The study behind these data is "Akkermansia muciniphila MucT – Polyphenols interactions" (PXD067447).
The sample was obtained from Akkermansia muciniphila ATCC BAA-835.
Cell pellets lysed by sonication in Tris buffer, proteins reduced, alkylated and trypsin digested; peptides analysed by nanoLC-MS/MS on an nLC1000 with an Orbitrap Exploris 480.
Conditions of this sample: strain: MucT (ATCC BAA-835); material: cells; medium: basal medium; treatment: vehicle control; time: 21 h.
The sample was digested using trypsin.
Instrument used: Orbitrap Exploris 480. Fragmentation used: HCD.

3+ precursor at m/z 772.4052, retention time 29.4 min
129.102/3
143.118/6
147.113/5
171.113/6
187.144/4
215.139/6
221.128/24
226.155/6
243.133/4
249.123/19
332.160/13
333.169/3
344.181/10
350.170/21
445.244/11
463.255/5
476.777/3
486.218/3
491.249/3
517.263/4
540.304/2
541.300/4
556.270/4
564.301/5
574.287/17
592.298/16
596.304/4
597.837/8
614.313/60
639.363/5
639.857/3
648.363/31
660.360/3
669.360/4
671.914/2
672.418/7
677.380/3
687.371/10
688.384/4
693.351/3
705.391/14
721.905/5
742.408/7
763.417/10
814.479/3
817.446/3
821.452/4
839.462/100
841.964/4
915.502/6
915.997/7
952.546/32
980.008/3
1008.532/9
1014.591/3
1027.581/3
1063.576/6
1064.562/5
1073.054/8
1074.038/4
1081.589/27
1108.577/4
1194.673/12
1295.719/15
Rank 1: VAEGEFSNLRANPIEQSVNLK
ID confidence: very likely
Mods: none
Formula: C100H163N29O34
Theoretical neutral mass: 2314.1917 Da
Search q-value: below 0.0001
Labelled peaks: 147.113 y1, 817.446 y7, 1027.581 y9, 841.964 y15++, 915.502 y16++, 980.008 y17++, 1008.532 y18++, 1073.054 y19++, 1108.577 y20++, 171.113 b2, 486.218 b5, 693.351 b13++, 129.102 y1-H2O, 597.837 y11-H2O++, 143.118 a2, 915.997 y16++ 13C
Likely also present: TFTLELPKPPSGEK, 2+, precursor 772.42. Ions: 249.123 b2, 350.170 b3, 463.255 b4, 517.263 y5, 592.298 b5, 614.313 y6, 742.408 y7, 839.462 y8, 952.546 y9, 1081.589 y10, 1194.673 y11, 1295.719 y12